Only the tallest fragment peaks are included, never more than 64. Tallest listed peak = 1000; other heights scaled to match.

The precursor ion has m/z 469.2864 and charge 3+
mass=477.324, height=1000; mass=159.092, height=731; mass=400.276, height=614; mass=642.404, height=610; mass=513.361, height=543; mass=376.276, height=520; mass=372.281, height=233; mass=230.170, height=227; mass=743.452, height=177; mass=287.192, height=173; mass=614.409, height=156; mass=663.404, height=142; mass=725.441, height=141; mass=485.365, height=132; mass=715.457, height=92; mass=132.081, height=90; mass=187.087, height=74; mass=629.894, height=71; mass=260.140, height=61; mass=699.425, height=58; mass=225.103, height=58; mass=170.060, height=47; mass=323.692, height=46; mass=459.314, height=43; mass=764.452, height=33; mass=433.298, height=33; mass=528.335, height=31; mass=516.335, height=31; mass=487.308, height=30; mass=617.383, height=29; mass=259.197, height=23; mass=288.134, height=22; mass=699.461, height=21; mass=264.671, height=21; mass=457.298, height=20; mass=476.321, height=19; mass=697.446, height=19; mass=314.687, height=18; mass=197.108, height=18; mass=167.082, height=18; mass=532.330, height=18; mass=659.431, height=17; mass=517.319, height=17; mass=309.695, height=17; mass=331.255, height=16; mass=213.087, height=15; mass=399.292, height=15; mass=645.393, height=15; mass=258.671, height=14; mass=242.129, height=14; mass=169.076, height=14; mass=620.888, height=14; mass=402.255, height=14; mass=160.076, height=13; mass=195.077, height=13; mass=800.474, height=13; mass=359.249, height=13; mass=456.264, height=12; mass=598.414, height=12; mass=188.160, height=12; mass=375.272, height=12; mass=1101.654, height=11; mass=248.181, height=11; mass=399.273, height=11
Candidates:
1) [TMT6plex]-GLLETWTK[TMT6plex] (99%)
Modifications: a TMT 6/10/11-plex tag on the N-terminus and a TMT 6/10/11-plex tag on K8
Chemical formula: C60[13C]8H110N12[15N]2O17
Monoisotopic mass: 1404.8382 Da
Backbone bonds with an ion: 7 of 7
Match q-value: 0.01
Species: Drosophila melanogaster
Stretches of unproven order: none
Peak assignments:
mass=477.324, height=1000 "y2"; mass=159.092, height=731 "W immonium"; mass=400.276, height=614 "b2"; mass=642.404, height=610 "b4"; mass=513.361, height=543 "b3"; mass=376.276, height=520 "y1"; mass=372.281, height=233 "a2"; mass=230.170, height=227 "intact tag"; mass=743.452, height=177 "b5"; mass=287.192, height=173 "b1"; mass=614.409, height=156 "a4"; mass=663.404, height=142 "y3"; mass=725.441, height=141 "b5-H2O"; mass=485.365, height=132 "a3"; mass=715.457, height=92 "a5"; mass=132.081, height=90 "?"; mass=187.087, height=74 "?"; mass=629.894, height=71 "?"; mass=260.140, height=61 "internal TW-CO"; mass=699.425, height=58 "?"; mass=225.103, height=58 "?"; mass=170.060, height=47 "?"; mass=323.692, height=46 "y3-NH3^2"; mass=459.314, height=43 "y2-H2O"; mass=764.452, height=33 "y4"; mass=433.298, height=33 "?"; mass=528.335, height=31 "?"; mass=516.335, height=31 "?"; mass=487.308, height=30 "?"; mass=617.383, height=29 "?"; mass=259.197, height=23 "a1"; mass=288.134, height=22 "internal TW"; mass=699.461, height=21 "?"; mass=264.671, height=21 "?"; mass=457.298, height=20 "?"; mass=476.321, height=19 "?"; mass=697.446, height=19 "?"; mass=314.687, height=18 "?"; mass=197.108, height=18 "?"; mass=167.082, height=18 "?"; mass=532.330, height=18 "?"; mass=659.431, height=17 "?"; mass=517.319, height=17 "?"; mass=309.695, height=17 "?"; mass=331.255, height=16 "?"; mass=213.087, height=15 "?"; mass=399.292, height=15 "?"; mass=645.393, height=15 "y3-H2O"; mass=258.671, height=14 "?"; mass=242.129, height=14 "?"; mass=169.076, height=14 "?"; mass=620.888, height=14 "?"; mass=402.255, height=14 "?"; mass=160.076, height=13 "?"; mass=195.077, height=13 "?"; mass=800.474, height=13 "?"; mass=359.249, height=13 "y1-NH3"; mass=456.264, height=12 "?"; mass=598.414, height=12 "?"; mass=188.160, height=12 "?"; mass=375.272, height=12 "?"; mass=1101.654, height=11 "y7-H2O"; mass=248.181, height=11 "?"; mass=399.273, height=11 "?"

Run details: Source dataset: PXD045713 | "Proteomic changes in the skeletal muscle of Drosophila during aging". The sample derives from Drosophila melanogaster. Proteolysis: trypsin. MS2 spectra: HCD, acquired on Orbitrap Fusion.